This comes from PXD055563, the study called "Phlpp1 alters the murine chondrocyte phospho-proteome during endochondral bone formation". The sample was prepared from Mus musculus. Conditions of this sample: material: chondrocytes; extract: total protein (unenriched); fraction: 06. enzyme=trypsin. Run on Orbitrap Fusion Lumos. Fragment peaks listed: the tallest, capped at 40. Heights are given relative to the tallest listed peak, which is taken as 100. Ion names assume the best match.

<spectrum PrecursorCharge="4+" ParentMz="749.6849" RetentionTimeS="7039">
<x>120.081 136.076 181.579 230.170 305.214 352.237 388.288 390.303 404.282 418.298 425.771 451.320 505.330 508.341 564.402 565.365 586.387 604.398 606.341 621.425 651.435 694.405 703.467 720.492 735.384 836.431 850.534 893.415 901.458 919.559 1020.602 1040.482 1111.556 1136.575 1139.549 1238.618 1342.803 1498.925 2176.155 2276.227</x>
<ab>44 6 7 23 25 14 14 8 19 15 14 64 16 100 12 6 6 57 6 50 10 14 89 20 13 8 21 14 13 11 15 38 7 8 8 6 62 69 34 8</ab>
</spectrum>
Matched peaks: y1 (451.320); y2 (508.341); y3 (621.425); y4 (720.492); b1 (404.282); b2 (505.330); b3 (604.398); b4 (703.467); b5 (850.534); b15 (2276.227); y4-17^2 (352.237); b3-18 (586.387); b6-18 (919.559); b7-18 (1020.602); Imm-F (120.081); intact tag (305.214)
Leading candidate: (+304.21)-VTVVFSTVFK(+304.21)DDDDVVIGK(+304.21)
Match confidence: almost certain
Mods: a TMTpro tag on the N-terminus, a TMTpro tag on K10 and a TMTpro tag on K19; Monoisotopic mass: 2994.7099 Da; Bonds covered: 9 of 18; Order not fixed by the main ion series: S6-V15